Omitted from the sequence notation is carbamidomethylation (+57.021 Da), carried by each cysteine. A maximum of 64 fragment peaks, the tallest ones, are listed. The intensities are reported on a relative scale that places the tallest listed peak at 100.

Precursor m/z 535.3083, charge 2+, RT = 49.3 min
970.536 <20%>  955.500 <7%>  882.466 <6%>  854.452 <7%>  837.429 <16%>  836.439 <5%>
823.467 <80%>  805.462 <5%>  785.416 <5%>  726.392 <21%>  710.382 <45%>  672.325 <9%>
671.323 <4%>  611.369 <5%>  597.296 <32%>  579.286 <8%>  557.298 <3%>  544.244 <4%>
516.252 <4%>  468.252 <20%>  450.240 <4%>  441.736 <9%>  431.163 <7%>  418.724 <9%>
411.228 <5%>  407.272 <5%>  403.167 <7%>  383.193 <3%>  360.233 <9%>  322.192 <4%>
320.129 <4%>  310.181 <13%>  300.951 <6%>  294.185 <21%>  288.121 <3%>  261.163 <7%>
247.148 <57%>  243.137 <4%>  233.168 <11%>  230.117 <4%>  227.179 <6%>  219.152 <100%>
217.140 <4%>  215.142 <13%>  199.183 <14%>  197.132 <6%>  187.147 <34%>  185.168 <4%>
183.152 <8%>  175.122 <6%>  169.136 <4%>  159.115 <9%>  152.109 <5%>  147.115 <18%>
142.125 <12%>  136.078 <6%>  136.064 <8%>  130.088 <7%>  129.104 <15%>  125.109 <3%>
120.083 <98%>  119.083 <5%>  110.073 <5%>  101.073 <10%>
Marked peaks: 120.083 is Imm-F, 129.104 is y_1-H2O, 130.088 is y_1-NH3, 136.078 is Imm-Y, 147.115 is y_1, 199.183 is int LI-CO, 215.142 is int IE-CO, 219.152 is a_2, 227.179 is int LI, 233.168 is int FL-CO, 243.137 is int IE, 247.148 is b_2, 261.163 is int FL, 288.121 is int EGT, 310.181 is y_2, 360.233 is b_3, 411.228 is y_3, 450.240 is y_4-H2O, 468.252 is y_4, 579.286 is y_5-H2O, 597.296 is y_5, 710.382 is y_6, 805.462 is y_7-H2O, 823.467 is y_7, 970.536 is y_8
Candidate: VFLIEGTYK, 99%
Share of listed intensity explained: 67% | Cleavages seen: 8 of 8 | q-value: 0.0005 | Protein: ATP-dependent zinc metalloprotease FtsH (ftsH, A0A1D2KGM4) | Position in protein: 60-68 | Species: Brochothrix thermosphacta | Termini: one end was not made by the enzyme

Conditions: Experimental condition: material: bacterial cells; medium: meat simulation medium; time: exponential growth phase. Proteolysis was carried out with trypsin. Acquisition details: instrument Q Exactive HF-X, fragmentation HCD.